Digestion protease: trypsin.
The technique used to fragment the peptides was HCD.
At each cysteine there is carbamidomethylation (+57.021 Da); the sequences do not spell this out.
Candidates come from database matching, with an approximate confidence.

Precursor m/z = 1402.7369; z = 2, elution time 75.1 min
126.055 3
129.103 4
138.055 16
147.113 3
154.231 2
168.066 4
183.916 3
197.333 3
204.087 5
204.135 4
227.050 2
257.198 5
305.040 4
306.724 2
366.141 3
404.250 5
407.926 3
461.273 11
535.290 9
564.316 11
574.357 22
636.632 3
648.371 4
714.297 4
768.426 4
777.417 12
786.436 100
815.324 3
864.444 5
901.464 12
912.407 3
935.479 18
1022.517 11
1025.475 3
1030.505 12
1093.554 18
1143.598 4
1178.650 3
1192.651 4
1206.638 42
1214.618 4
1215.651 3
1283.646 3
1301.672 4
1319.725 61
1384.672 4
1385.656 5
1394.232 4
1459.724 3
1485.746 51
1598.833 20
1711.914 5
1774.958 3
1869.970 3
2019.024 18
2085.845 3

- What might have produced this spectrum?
  1. KKYDLESASAILPSSAIEDPDLGSLGK (confidence 99%)

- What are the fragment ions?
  [(786.436, "y8"), (1319.725, "b12"), (1485.746, "y15"), (1206.638, "b11"), (574.357, "y6"), (1598.833, "y16"), (1093.554, "b10"), (935.479, "b8"), (2019.024, "b19"), (901.464, "y9"), (777.417, "b6"), (1030.505, "y10"), (1022.517, "b9"), (461.273, "y5"), (535.290, "b4"), (404.250, "y4"), (864.444, "b7"), (1711.914, "y17"), (257.198, "b2"), (1301.672, "y13"), (204.135, "y2"), (1143.598, "y11"), (648.371, "b5"), (768.426, "y8-H2O"), (1394.232, "prec-NH3(2+)"), (129.103, "y1-H2O"), (1214.618, "y12"), (1178.650, "a11"), (1869.970, "y19"), (1774.958, "b17"), (147.113, "y1"), (1283.646, "y13-H2O")]

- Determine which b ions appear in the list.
  b2, b4, b5, b6, b7, b8, b9, b10, b11, b12, b17 and b19.

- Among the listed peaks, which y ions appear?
  y1, y2, y4, y5, y6, y8, y9, y10, y11, y12, y13, y15, y16, y17 and y19.

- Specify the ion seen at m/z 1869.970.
  The peak at m/z 1869.970 comes from y19, that is, the last 19 residues (SAILPSSAIEDPDLGSLGK), charge 1+.